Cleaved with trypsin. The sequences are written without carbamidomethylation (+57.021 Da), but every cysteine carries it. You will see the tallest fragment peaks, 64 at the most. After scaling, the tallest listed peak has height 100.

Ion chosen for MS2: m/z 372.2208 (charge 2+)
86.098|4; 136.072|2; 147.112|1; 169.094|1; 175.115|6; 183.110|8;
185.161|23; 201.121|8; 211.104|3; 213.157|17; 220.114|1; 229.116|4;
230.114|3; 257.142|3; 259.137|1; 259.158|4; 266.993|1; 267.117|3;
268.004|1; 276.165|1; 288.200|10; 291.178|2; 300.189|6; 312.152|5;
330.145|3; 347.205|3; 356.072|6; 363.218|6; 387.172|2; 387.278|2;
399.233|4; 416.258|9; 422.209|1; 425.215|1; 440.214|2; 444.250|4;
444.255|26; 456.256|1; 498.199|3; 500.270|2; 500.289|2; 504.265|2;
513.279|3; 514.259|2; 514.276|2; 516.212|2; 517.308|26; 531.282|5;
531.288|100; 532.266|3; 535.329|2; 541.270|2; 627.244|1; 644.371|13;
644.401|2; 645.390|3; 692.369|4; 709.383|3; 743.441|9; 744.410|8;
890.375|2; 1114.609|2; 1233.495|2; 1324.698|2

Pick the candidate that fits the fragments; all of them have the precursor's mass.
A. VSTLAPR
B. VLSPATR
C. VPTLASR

The answer is B, VLSPATR.

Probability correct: 99%
Labelled peaks: y2 at 276.165 | y3 at 347.205 | y4 at 444.255 | y5 at 531.288 | y6 at 644.371 | b2 at 213.157 | b3 at 300.189 | y2-NH3 at 259.137 | y5-H2O at 513.279 | y5-NH3 at 514.259 | y5-H2O^2+ at 257.142 | a2 at 185.161 | precursor-H2O^2+ at 363.218 | precursor at 743.441 | int. LS at 201.121 | Imm-L/I at 86.098